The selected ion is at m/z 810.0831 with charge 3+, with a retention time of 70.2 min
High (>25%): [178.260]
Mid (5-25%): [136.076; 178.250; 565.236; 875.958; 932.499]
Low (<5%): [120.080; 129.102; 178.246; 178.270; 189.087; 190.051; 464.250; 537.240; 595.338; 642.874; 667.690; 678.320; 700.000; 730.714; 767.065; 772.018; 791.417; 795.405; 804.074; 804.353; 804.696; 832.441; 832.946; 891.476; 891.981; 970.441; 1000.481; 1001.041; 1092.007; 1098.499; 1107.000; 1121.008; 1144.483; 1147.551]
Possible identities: {"(-17.03)-QQTSHLSSYEIITPWRLTRE": "90%"}
PTMs: cyclisation to pyroglutamate on the N-terminus | Calculated mass: 2427.2183 Da | Precursor mass error: +3.8 ppm | Bonds covered: 4 of 19 | Organism: Homo sapiens | Neutral mass: 2427.227 Da | Stretches of unproven order: Q1-H5, S8-E10, I11-E20
Peak annotations:
- y10++, 642.87
- y13++, 832.44
- y14++, 875.96
- y15++, 932.50
- b5, 565.24
- b6, 678.32
- b10, 1144.48
- a5, 537.24
- parent-H2O+++, 804.07
- Imm-Y, 136.08
- y13++ isotope, 832.95

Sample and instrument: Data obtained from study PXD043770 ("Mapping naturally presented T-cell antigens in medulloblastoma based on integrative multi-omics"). Biological source: Homo sapiens. The sample: material: brain tumor tissue; clinical group: medulloblastoma; extract: HLA class II immunoprecipitation (Tü39 and L243). No protease was used to prepare these peptides. MS instrument: Orbitrap Fusion Lumos | fragmentation: HCD.